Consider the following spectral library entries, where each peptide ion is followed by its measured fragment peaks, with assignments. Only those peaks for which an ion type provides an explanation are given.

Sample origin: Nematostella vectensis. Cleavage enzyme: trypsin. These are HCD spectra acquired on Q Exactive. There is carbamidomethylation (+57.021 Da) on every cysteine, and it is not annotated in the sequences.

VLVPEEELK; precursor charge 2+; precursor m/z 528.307
84.045 <6.7> = Imm-E-H2O,
84.082 <16.5> = Imm-K-NH3,
86.097 <91.3> = Imm-L/I,
102.056 <5.1> = Imm-E,
129.103 <33.1> = y1-H2O,
130.086 <10.2> = y1-NH3,
147.113 <14.1> = y1,
169.134 <2.4> = internal VP-CO,
185.165 <69.7> = a2,
197.129 <7.3> = internal VP,
199.109 <2.8> = internal PE-CO,
213.160 <100.0> = b2,
227.104 <3.3> = internal PE,
242.188 <3.2> = y2-H2O,
260.198 <3.3> = y2,
310.213 <2.6> = internal LVP,
312.228 <3.3> = b3,
356.146 <2.5> = internal PEE,
371.231 <2.5> = y3-H2O,
372.693 <15.2> = y6++,
389.240 <2.4> = y3,
485.192 <12.2> = internal PEEE,
518.283 <3.2> = y4,
598.273 <5.8> = internal PEEEL,
744.380 <75.3> = y6,
843.450 <21.8> = y7,
956.527 <3.2> = y8
Match confidence: 99%

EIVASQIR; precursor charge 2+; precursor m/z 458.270
72.082 <100.0> = Imm-V,
84.045 <8.6> = Imm-E-H2O,
86.097 <54.4> = Imm-L/I,
101.072 <4.6> = Imm-Q,
102.056 <7.9> = a1,
143.118 <10.3> = internal VA-CO,
159.076 <1.5> = internal AS,
171.113 <11.7> = internal VA,
175.119 <18.1> = y1,
185.165 <5.9> = internal IV-CO,
213.160 <3.8> = internal IV,
215.140 <80.9> = a2,
216.099 <2.8> = internal SQ,
225.124 <8.7> = b2-H2O,
243.135 <29.4> = b2,
271.178 <3.8> = y2-NH3,
288.203 <5.2> = y2,
324.192 <17.4> = b3-H2O,
328.197 <4.0> = y6-H2O++,
342.203 <2.8> = b3,
416.262 <7.1> = y3,
486.268 <1.5> = y4-NH3,
503.295 <50.1> = y4,
556.320 <4.1> = y5-H2O,
574.332 <91.2> = y5,
673.401 <66.0> = y6
Match confidence: 99%